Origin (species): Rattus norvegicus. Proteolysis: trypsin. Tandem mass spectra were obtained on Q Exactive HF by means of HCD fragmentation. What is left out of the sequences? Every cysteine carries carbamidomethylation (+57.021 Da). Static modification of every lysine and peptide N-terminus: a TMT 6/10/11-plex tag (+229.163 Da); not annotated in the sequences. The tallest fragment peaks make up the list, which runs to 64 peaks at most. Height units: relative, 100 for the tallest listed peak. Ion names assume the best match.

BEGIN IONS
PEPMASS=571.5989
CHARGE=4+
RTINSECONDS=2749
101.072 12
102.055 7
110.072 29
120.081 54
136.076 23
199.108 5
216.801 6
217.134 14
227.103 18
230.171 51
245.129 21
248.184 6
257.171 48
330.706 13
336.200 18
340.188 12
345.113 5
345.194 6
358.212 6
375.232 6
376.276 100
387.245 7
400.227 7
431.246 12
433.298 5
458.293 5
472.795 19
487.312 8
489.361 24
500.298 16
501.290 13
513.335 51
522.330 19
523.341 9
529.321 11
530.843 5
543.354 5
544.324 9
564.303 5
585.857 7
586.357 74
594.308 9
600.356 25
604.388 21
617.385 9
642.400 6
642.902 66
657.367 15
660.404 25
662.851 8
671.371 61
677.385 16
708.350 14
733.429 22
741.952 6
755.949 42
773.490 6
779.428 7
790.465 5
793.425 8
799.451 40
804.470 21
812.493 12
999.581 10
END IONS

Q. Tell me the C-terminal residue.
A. Lysine, written K.

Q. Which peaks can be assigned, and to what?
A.
  376.276 y1 +K
  513.335 y2 +H
  257.171 y2^2
  660.404 y3 +F
  330.706 y3^2
  773.490 y4 +L
  387.245 y4^2
  999.581 y6 +PE
  500.298 y6^2
  642.400 y12^3
  472.795 b4^2
  522.330 b5^2 +V
  586.357 b6^2 +Q
  642.902 b7^2 +L
  755.949 b9^2 +PE
  812.493 b10^2 +L
  199.108 int. PE-CO
  227.103 int. PE
  340.188 int. LPE
  101.072 imm Q
  102.055 imm E
  110.072 imm H
  120.081 imm F
  230.171 whole tag

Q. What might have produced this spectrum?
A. EKVEVQLPELFHK
Assignment confidence: 0.99

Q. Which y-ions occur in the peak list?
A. y1, y2, y3, y4, y6 and y12.

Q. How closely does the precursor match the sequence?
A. The mass error is +2.5 ppm, as the calculated m/z is 571.5974.